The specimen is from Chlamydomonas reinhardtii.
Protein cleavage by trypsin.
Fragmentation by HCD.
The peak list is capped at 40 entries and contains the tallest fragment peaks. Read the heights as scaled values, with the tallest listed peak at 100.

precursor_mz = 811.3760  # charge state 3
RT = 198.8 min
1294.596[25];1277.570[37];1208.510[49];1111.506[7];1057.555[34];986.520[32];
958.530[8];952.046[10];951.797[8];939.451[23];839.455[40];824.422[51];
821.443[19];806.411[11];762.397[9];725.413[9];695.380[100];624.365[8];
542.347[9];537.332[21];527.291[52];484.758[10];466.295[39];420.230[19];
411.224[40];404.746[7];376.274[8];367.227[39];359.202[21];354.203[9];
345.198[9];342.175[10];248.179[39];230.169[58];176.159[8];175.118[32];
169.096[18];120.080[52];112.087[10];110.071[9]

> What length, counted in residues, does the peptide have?
Residue count: 21.

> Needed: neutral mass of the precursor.
(m/z − 1.00728) × 3 = 2431.106 Da.

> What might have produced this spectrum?
[TMT6plex]-HVASTNFAPS[Phospho]GDDEPAPAPSR
P(correct): 0.99

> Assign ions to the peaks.
y1+ 175.118
y3+ 359.202
y5+ 527.291
y7+ 695.380
y8+ 824.422
y9+ 939.451
b1+ 367.227
b2+ 466.295
b3+ 537.332
b4+ 624.365
b5+ 725.413
b6+ 839.455
b6++ 420.230
b7+ 986.520
b8+ 1057.555
y3-NH3+ 342.175
y8-H2O+ 806.411
y13-H3PO4+ 1277.570
b5-H2O++ 354.203
b6-H2O+ 821.443
b6-H2O++ 411.224
b7-H2O++ 484.758
a7+ 958.530
AP internal 169.096
H immonium 110.071
R-NH3 immonium 112.087
F immonium 120.080
whole tag 230.169

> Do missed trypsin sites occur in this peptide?
Missed cleavages: none.